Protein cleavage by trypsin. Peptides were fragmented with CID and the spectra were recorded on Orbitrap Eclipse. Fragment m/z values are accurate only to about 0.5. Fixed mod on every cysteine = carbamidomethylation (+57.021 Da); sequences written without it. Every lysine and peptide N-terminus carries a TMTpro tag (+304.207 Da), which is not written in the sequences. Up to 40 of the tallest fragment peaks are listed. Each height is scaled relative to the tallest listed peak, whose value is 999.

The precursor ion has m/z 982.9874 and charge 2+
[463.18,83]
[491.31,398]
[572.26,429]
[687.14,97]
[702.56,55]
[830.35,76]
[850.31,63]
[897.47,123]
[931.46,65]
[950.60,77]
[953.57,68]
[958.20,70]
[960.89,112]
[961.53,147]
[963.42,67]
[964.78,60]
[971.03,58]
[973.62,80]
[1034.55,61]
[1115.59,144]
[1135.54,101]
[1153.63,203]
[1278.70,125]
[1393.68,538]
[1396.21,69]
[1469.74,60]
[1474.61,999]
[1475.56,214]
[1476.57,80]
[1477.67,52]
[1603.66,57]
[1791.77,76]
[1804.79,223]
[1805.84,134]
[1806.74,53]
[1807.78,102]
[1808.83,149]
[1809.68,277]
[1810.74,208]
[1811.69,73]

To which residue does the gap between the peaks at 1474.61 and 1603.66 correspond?
Measured gap 129.05 versus residue mass 129.04: a match to glutamate (E).

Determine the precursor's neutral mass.
Computed: 1963.960 Da. Method: (m/z − 1.00728) × 2.

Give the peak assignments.
463.18: a2; 491.31: b2; 572.26: y4; 687.14: y5; 702.56: b5; 830.35: b6; 850.31: y6; 931.46: b7; 963.42: y7; 1034.55: y8; 1115.59: b9; 1135.54: y9; 1278.70: b10; 1393.68: b11; 1474.61: y13; 1475.56: y13 iso1; 1603.66: y14

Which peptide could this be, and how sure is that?
GEPGGQTALYDFYSR
Chance of being right: 99%

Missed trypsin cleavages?
None.

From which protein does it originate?
Phenazine biosynthesis-like domain-containing protein 2 (Pbld2, Q9CXN7), residues 202 to 216.

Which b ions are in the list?
b2, b5, b6, b7, b9, b10 and b11.

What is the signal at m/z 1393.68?
The peak at m/z 1393.68 is assigned to b11, which represents the first 11 residues (GEPGGQTALYD), charge 1+.